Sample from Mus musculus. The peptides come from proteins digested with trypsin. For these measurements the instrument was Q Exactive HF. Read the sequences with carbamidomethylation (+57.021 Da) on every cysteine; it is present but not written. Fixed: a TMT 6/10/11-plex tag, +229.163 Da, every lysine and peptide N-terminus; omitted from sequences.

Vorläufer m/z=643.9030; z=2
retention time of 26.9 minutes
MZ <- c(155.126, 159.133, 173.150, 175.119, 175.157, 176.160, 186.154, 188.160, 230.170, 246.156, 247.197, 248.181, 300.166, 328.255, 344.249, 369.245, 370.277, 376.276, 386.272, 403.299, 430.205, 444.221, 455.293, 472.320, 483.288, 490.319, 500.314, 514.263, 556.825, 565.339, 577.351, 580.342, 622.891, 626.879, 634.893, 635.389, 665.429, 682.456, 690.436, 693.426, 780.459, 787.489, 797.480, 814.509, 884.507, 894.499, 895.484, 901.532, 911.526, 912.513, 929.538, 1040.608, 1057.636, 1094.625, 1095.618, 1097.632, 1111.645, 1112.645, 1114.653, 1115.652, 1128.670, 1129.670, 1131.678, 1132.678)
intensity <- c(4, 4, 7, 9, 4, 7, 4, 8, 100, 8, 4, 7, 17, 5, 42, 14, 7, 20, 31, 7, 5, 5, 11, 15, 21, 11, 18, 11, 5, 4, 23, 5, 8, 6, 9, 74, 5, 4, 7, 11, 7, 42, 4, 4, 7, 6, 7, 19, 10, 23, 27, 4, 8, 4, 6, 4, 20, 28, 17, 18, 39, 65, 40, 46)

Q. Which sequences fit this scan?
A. RNPLSNK (99%)

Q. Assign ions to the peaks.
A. 230.170 (cleaved tag), 376.276 (y1), 386.272 (b1), 472.320 (a2), 483.288 (b2-NH3), 490.319 (y2), 500.314 (b2), 577.351 (y3), 580.342 (b3-NH3), 634.893 (parent-H2O^2), 635.389 (parent-NH3^2), 690.436 (y4), 693.426 (b4-NH3), 780.459 (b5-NH3), 787.489 (y5), 797.480 (b5), 884.507 (y6-NH3), 894.499 (b6-NH3), 901.532 (y6), 911.526 (b6)

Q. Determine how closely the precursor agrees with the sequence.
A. The error is +3.3 ppm, given a calculated m/z of 643.9009.

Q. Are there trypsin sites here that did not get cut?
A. 1 missed, following R1.